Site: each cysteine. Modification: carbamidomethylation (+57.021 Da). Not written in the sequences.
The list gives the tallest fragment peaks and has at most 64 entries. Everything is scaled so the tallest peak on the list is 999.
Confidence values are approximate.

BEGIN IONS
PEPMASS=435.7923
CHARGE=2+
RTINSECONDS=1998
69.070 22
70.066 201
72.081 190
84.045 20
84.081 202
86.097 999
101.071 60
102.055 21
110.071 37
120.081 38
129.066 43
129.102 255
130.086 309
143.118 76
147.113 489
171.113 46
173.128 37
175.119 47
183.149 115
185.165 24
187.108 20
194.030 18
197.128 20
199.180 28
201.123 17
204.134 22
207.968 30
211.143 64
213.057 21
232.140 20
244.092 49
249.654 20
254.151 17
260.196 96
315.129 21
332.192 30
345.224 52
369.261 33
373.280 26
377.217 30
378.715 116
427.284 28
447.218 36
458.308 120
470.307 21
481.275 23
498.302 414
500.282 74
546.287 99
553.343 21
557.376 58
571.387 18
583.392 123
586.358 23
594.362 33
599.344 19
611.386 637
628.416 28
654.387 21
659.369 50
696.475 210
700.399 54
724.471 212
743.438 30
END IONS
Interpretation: RVIELIK 90%
Matched intensity: 68%
Backbone bonds with an ion: 4 of 6
Measured neutral mass: 869.570 Da
Stretches of unproven order: R1-I3
Peaks accounted for:
imm. V: 72.081
imm. E-H2O: 84.045
imm. K-NH3: 84.081
imm. L/I: 86.097
imm. E: 102.055
y1-H2O: 129.102
y1-NH3: 130.086
y1: 147.113
b4 2+: 249.654
y2: 260.196
b3: 369.261
y3: 373.280
a4: 470.307
b4-NH3: 481.275
b4: 498.302
a5: 583.392
b5-NH3: 594.362
b5: 611.386
a6: 696.475
b6: 724.471
Probably mixed in: LPIVDGAGK, charge 2, m/z 435.26; its peaks: y2 204.134, b2 211.143, y4 332.192, y5 447.218, y6 546.287, y7 659.369

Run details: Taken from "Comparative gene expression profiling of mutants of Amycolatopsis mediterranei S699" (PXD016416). Origin (species): Amycolatopsis mediterranei S699. Proteome profiling compares wild type Amycolatopsis mediterranei S699 with the mutant DCO#34, which produces 24-desmethylrifamycin B, at 42 h and 96 h of growth to study how rifamycin and its analog are made. A strain that does not produce the analog serves as negative control. The sample: material: cells. Digested with trypsin. The peptides were measured on Q Exactive.